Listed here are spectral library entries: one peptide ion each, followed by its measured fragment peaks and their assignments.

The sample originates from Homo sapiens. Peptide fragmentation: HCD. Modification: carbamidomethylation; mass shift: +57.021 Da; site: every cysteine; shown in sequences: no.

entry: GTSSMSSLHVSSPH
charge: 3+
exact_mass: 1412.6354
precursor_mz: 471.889
moz: [110.072, 113.072, 129.067, 129.103, 131.082, 136.077, 141.067, 143.082, 147.114, 156.078, 157.135, 159.078, 175.120, 191.085, 201.125, 226.120, 226.156, 235.120, 243.147, 244.167, 249.161, 253.131, 279.099, 284.012, 332.166, 427.193, 475.742, 513.288, 526.266, 541.263, 570.803, 585.278, 628.294, 652.332, 663.326, 670.343, 760.366, 798.432, 912.488, 951.482]
rel_int: [826, 312, 160, 484, 432, 1000, 236, 166, 289, 532, 263, 446, 143, 149, 387, 189, 162, 209, 194, 890, 608, 690, 185, 308, 272, 667, 480, 201, 370, 215, 519, 164, 245, 352, 427, 961, 357, 135, 171, 161]
label: ["imm H", null, null, null, "a2", null, "b2-H2O", null, null, "y1", null, "b2", null, null, null, null, null, "y2-H2O", null, null, null, "y2", null, null, "y6(2+)", "y4", "y9(2+)", null, "y5", "y10(2+)", null, null, "y12(2+)", null, "y6", null, null, null, null, null]
Confidence: 99%

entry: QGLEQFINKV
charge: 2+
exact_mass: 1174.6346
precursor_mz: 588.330
moz: [186.087, 221.092, 226.118, 230.081, 233.165, 242.150, 243.148, 246.180, 254.150, 261.159, 282.144, 299.170, 343.198, 358.208, 360.225, 390.146, 410.204, 411.188, 428.212, 442.278, 473.306, 529.790, 538.264, 539.247, 570.809, 579.320, 590.316, 620.375, 654.427, 685.331, 686.317, 731.410, 733.398, 738.364, 748.433, 769.366, 798.414, 864.483, 877.474, 912.451]
rel_int: [204, 236, 462, 494, 186, 177, 354, 429, 268, 188, 259, 212, 109, 230, 552, 195, 231, 299, 192, 193, 300, 106, 253, 344, 412, 1000, 105, 431, 401, 337, 395, 557, 244, 188, 235, 293, 294, 434, 336, 245]
label: ["b2", null, null, null, "internal FI-CO", null, null, "y2", null, "internal FI", "b3-NH3", "b3", "y3-NH3", null, "y3", null, "b4-H2O", "b4-NH3", "b4", null, "y4", "b9(2+)", "b5-H2O", "b5-NH3", null, "prec-H2O(2+)", null, "y5", null, "b6-H2O", "b6-NH3", "y6-NH3", null, null, "y6", null, "b7-H2O", null, "y7", "b8-H2O"]
Confidence: 99%

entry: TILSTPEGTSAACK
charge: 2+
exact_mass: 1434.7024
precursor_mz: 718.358
moz: [129.102, 142.123, 175.119, 187.144, 197.128, 199.108, 201.123, 215.139, 227.103, 284.124, 284.160, 307.143, 328.223, 367.161, 367.197, 378.180, 385.172, 385.207, 397.244, 449.217, 460.710, 502.229, 525.230, 536.249, 589.643, 589.977, 596.267, 614.278, 637.297, 694.319, 796.906, 823.361, 874.955, 875.453, 902.403, 920.414, 960.987, 1021.461, 1108.494, 1221.577]
rel_int: [45, 37, 85, 1000, 30, 35, 43, 589, 43, 33, 88, 108, 101, 41, 50, 95, 41, 43, 54, 79, 143, 44, 42, 103, 41, 36, 43, 45, 42, 191, 30, 66, 38, 55, 49, 535, 30, 73, 114, 76]
label: ["y1-H2O", null, null, "a2", "b2-H2O", "internal TP", "internal LS", "b2", "internal PE", "internal PEG", null, "y2", "b3", null, null, "y3", "internal TPEG", null, "b4-H2O", "y4", "y9(2+)", "y10-H2O(2+)", null, "y5", null, null, null, null, "y6", "y7", null, "y8", null, null, "y9-H2O", "y9", null, "y10", "y11", "y12"]
Confidence: 99%